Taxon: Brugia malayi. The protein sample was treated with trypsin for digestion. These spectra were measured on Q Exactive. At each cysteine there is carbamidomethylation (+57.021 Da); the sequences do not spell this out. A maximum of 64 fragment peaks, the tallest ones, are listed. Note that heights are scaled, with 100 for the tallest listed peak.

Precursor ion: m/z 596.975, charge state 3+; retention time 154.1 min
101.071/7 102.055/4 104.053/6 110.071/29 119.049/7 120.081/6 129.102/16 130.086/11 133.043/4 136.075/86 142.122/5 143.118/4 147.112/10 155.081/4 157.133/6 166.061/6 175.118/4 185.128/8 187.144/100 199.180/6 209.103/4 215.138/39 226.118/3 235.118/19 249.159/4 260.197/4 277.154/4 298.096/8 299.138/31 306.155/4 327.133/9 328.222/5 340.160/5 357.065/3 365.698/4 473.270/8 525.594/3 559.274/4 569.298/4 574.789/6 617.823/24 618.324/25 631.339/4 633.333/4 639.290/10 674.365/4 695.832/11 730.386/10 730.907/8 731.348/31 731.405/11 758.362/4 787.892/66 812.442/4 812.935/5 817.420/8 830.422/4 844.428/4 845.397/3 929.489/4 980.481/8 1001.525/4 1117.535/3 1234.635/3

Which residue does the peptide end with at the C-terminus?
The residue is lysine (K).

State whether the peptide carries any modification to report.
The answer is no.

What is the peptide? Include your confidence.
* TLIAICHYSPAGNMLK, probability 99%

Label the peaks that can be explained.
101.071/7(?) 102.055/4(?) 104.053/6(imm. M) 110.071/29(imm. H) 119.049/7(?) 120.081/6(?) 129.102/16(y1-H2O+) 130.086/11(y1-NH3+) 133.043/4(imm. C(cam)) 136.075/86(imm. Y) 142.122/5(?) 143.118/4(?) 147.112/10(y1+) 155.081/4(?) 157.133/6(int(IA-CO)) 166.061/6(?) 175.118/4(?) 185.128/8(int(IA)) 187.144/100(a2+) 199.180/6(?) 209.103/4(?) 215.138/39(b2+) 226.118/3(int(PAG)) 235.118/19(?) 249.159/4(?) 260.197/4(y2+) 277.154/4(?) 298.096/8(int(CH)) 299.138/31(?) 306.155/4(?) 327.133/9(?) 328.222/5(b3+) 340.160/5(int(PAGN)) 357.065/3(?) 365.698/4(y7++) 473.270/8(?) 525.594/3(y14+++) 559.274/4(y10++) 569.298/4(?) 574.789/6(?) 617.823/24(?) 618.324/25(?) 631.339/4(?) 633.333/4(y6+) 639.290/10(y11++) 674.365/4(?) 695.832/11(y12++) 730.386/10(y7+) 730.907/8(?) 731.348/31(y13++) 731.405/11(?) 758.362/4(?) 787.892/66(y14++) 812.442/4(?) 812.935/5(?) 817.420/8(y8+) 830.422/4(?) 844.428/4(y15++) 845.397/3(?) 929.489/4(?) 980.481/8(y9+) 1001.525/4(?) 1117.535/3(y10+) 1234.635/3(?)